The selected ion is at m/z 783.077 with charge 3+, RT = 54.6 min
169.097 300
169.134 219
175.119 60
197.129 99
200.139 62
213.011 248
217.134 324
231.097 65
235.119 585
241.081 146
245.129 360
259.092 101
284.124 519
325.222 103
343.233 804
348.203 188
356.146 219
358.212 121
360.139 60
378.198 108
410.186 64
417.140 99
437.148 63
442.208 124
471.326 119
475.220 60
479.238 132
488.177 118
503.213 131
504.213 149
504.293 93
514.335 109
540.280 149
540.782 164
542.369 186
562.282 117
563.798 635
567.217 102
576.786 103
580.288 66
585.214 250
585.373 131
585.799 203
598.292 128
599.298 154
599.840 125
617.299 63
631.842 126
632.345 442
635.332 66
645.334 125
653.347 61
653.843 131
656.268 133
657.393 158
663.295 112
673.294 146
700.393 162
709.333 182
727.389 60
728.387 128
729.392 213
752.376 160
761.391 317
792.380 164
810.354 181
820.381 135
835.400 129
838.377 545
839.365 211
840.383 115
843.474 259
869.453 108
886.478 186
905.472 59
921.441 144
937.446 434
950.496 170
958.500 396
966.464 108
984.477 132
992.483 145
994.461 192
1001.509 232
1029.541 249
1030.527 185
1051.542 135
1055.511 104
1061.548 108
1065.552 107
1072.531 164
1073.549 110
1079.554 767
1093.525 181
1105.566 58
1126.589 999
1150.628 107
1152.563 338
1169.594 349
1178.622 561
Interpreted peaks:
* 343.233 = y3 +PVK
* 514.335 = y4 +K(+43.01)
* 585.373 = y5 +A
* 700.393 = y6 +D
* 886.478 = y7 +W
* 1001.509 = y8 +D
* 1072.531 = y9 +A
* 1169.594 = y10 +P
* 1079.554 = b9
* 540.280 = b9^2+
* 1178.622 = b10 +V
* 325.222 = y3-H2O
* 869.453 = y7-NH3
* 984.477 = y8-NH3
* 1055.511 = y9-NH3
* 1152.563 = y10-NH3
* 576.786 = y10-NH3^2+
* 1061.548 = b9-H2O
* 1150.628 = a10
* 284.124 = int PAD
* 348.203 = int PHL
* 360.139 = int TEE
* 417.140 = int DWD
* 475.220 = int LMTE
* 488.177 = int ADWD
* 580.288 = int PHLMT
* 656.268 = int PADWDA
* 709.333 = int PHLMTE
* 540.782 = b9^2+ isotope
Hits:
* IKPHLMTEEVPADWDAK(+43.01)PVK, probability 90%
Chemical formula: C106H167N27O31S | Monoisotopic mass: 2346.2042 Da | Explained intensity: 32% | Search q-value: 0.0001

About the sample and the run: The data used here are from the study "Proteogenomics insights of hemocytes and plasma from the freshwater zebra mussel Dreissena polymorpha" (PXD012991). The specimen is from Dreissena polymorpha. Proteins were cut into peptides with trypsin. Instrument used: Q Exactive.